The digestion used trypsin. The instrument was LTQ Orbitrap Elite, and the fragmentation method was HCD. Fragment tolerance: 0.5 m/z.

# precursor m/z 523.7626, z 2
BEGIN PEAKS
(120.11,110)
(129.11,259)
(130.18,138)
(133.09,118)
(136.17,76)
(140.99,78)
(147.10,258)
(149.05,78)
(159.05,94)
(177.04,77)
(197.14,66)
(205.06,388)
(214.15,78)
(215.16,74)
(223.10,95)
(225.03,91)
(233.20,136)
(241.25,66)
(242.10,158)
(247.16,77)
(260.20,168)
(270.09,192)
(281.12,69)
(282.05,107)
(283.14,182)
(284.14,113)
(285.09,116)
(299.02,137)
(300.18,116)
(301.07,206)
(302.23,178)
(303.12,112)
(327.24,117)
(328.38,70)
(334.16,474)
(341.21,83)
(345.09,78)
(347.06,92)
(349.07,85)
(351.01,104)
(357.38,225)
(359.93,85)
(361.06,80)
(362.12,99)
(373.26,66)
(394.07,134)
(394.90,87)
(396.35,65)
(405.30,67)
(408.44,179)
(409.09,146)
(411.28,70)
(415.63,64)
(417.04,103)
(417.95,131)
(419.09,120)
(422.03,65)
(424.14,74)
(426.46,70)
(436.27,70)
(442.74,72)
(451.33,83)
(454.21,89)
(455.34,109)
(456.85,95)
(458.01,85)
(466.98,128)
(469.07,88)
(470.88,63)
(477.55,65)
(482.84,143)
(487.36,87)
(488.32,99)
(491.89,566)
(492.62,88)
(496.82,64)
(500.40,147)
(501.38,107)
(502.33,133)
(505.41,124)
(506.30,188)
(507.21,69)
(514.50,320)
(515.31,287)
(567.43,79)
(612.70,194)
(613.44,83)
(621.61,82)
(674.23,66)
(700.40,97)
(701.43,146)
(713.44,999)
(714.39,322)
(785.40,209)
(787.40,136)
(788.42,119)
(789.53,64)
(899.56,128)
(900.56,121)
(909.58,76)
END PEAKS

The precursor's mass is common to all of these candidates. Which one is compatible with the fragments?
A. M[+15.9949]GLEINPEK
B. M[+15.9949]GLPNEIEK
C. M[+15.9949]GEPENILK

C - M[+15.9949]GEPENILK.

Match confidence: almost certain, 99%
Peak identities: 120.11 a1 | 129.11 y1-H2O | 147.10 y1 | 177.04 a2 | 205.06 b2 | 260.20 y2 | 334.16 b3 | 357.38 y6(2+) | 373.26 y3 | 487.36 y4 | 514.50 prec-H2O(2+) | 674.23 b6 | 713.44 y6 | 714.39 y6 M+1 | 787.40 b7 | 899.56 y8